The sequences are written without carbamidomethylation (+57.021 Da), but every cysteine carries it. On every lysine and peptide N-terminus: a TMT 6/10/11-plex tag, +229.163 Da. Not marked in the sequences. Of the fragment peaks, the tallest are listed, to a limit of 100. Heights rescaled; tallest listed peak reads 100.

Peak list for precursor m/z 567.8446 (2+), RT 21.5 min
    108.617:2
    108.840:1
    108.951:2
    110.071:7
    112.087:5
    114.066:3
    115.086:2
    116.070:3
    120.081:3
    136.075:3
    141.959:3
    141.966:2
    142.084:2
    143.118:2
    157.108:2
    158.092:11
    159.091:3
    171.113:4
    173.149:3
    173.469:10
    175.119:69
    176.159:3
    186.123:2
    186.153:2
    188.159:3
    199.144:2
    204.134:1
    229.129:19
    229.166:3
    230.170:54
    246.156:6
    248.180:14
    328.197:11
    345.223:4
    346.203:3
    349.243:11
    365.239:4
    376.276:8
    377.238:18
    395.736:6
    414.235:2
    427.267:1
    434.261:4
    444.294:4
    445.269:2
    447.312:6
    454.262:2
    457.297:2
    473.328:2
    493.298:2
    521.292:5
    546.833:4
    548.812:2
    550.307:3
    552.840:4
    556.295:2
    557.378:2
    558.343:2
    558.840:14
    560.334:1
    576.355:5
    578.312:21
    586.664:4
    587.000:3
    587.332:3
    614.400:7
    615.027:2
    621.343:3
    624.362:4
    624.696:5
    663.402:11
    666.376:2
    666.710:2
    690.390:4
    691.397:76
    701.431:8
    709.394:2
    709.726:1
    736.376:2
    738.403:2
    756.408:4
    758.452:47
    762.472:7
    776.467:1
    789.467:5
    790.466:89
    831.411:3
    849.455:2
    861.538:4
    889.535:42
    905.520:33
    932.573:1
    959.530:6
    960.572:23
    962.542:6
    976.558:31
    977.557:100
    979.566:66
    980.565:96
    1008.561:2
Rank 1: FGSGLVVAR, confident
PTMs: only the fixed ones; Chemical formula: C49[13C]4H88N13[15N]O13; Calculated monoisotopic mass: 1133.6760 Da; Precursor error: -1.2 ppm; Intensity explained: 53%; Protein match: Putative LAS seventeen-binding protein (CTHT_0044180, G0S914); Position in protein: 65-73; Organism: Chaetomium thermophilum; Measured neutral mass: 1133.675 Da
What each peak is: 112.087 -> imm R-NH3; 120.081 -> imm F; 143.118 -> int(GL-CO); 157.108 -> y1-H2O; 158.092 -> y1-NH3; 171.113 -> int(GL); 175.119 -> y1; 199.144 -> int(VV); 229.129 -> y2-NH3; 230.170 -> tag ion; 246.156 -> y2; 328.197 -> y3-NH3; 345.223 -> y3; 349.243 -> a1; 377.238 -> b1; 427.267 -> y4-NH3; 434.261 -> b2; 444.294 -> y4; 493.298 -> a3; 521.292 -> b3; 557.378 -> y5; 558.840 -> precursor-H2O^2; 578.312 -> b4; 614.400 -> y6; 663.402 -> a5; 691.397 -> b5; 701.431 -> y7; 758.452 -> y8; 762.472 -> a6; 790.466 -> b6; 861.538 -> a7; 889.535 -> b7; 932.573 -> a8; 960.572 -> b8

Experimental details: The sample was taken from Thermochaetoides thermophila. Conditions of this sample: strain: CGMCC 3.17990; material: mycelium; medium: CCM medium; time: 3 days growth; temperature: 30, 50 and 55 °C mixed in one TMT set; fraction: 15. Cleaved with trypsin. Acquisition: HCD on Q Exactive Plus.